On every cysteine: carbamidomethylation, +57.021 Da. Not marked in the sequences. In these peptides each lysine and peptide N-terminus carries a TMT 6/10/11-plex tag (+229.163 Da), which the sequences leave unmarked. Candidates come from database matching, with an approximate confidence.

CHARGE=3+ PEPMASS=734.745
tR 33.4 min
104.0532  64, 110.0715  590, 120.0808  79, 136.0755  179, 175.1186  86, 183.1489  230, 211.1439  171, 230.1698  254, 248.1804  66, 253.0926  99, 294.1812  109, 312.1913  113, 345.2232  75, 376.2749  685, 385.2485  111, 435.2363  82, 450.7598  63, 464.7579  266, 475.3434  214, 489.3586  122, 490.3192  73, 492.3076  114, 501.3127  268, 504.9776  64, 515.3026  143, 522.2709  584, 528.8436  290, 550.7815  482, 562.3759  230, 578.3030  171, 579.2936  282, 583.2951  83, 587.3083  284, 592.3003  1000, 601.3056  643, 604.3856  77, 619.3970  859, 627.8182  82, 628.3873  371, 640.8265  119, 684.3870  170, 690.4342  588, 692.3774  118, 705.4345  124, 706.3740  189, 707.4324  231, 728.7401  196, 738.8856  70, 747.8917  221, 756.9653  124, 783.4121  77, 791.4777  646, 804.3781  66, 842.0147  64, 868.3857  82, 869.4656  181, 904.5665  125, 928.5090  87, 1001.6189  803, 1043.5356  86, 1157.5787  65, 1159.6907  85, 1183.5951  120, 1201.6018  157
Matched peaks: 376.27 y1 +K, 475.34 y2 +V, 562.38 y3 +S, 619.40 y4 +G, 690.43 y5 +A, 791.48 y6 +T, 904.57 y7 +L, 1001.62 y8 +P, 501.31 y8²⁺, 1159.69 y10 +GT, 515.30 b3 +EGV, 628.39 b4 +L, 928.51 b6 +YH, 464.76 b6²⁺, 1043.54 b7 +D, 522.27 b7²⁺, 550.78 b8²⁺ +G, 1201.60 b9 +T, 601.31 b9²⁺, 706.37 b11²⁺ +PL, 492.31 y8-H2O²⁺, 1183.60 b9-H2O, 592.30 b9-H2O²⁺, 640.83 b10-H2O²⁺, 747.89 b12-H2O²⁺, 783.41 b13-H2O²⁺, 728.74 precursor-H2O³⁺, 183.15 internal PL-CO, 211.14 internal PL, 253.09 internal HD, 294.18 internal TPL-H2O, 312.19 internal TPL, 110.07 imm. H, 136.08 imm. Y, 230.17 intact tag
Candidate peptides:
  EGVLYHDGTPLTAGSVK: 0.99
Modified residues: only the fixed ones; Intensity explained: 76%; Observed mass: 2201.213 Da; Residues whose order the peaks leave open: E1-V3, Y5-H6

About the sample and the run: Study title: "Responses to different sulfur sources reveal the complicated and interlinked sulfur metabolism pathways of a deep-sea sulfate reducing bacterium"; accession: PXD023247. The sample under study is from Oceanidesulfovibrio marinus. Protease used: trypsin. Fragmentation was carried out by HCD, with Q Exactive Plus as the instrument.